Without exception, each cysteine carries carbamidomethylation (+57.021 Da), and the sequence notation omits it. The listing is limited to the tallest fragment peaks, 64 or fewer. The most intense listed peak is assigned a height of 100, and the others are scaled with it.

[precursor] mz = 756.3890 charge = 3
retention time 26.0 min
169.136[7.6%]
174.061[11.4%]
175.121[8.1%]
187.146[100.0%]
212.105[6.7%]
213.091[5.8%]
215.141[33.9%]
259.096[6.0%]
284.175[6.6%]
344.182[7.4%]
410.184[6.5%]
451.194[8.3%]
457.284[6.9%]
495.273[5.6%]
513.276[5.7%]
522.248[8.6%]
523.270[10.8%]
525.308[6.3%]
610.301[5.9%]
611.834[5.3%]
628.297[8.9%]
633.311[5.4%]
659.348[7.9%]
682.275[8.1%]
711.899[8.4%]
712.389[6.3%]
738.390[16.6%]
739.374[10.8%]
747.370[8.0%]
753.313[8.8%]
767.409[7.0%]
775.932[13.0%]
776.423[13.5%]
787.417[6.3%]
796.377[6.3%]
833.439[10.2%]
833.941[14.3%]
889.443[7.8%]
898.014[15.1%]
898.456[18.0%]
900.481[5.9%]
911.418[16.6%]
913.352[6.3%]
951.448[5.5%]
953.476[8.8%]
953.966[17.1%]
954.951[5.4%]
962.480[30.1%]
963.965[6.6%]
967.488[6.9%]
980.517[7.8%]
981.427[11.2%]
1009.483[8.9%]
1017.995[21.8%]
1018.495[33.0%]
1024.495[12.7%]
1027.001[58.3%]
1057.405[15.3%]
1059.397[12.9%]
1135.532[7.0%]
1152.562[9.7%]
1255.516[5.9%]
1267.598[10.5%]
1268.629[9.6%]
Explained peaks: [(284.175, "y2 +HK"), (628.297, "y5 +TEN"), (967.488, "y8 +PLE"), (611.834, "y10++ +VR"), (711.899, "y12++ +SI"), (775.932, "y13++ +Q"), (833.439, "y14++ +D"), (962.480, "y16++ +EE"), (1027.001, "y17++ +E"), (215.141, "b2 +TL"), (344.182, "b3 +E"), (610.301, "y5-H2O"), (767.409, "y13-NH3++"), (889.443, "y15-NH3++"), (953.476, "y16-H2O++"), (953.966, "y16-NH3++"), (1017.995, "y17-H2O++"), (1018.495, "y17-NH3++"), (747.370, "b13-NH3++"), (187.146, "a2"), (259.096, "int EE"), (833.941, "y14++ iso1")]
Ranking:
* TLEEEDQSIVRPLETENHK, 99%
Modified residues: none
Elemental formula: C95H155N27O37
Matched intensity: 52%
Bond coverage: 9 of 18
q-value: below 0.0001
Source protein: Nestin (NES, P48681)
Protein positions: 724-742
Taxon: Homo sapiens
Stretches of unproven order: T1-L2, S8-I9, V10-R11, P12-E14, T15-N17, H18-K19

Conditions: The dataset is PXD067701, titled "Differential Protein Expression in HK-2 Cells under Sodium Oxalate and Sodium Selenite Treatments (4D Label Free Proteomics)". Taxon: Homo sapiens. The sample: strain: HK-2; material: cells; treatment: sodium oxalate. Proteins were digested with trypsin. Fragmentation by HCD; spectra measured on Q Exactive.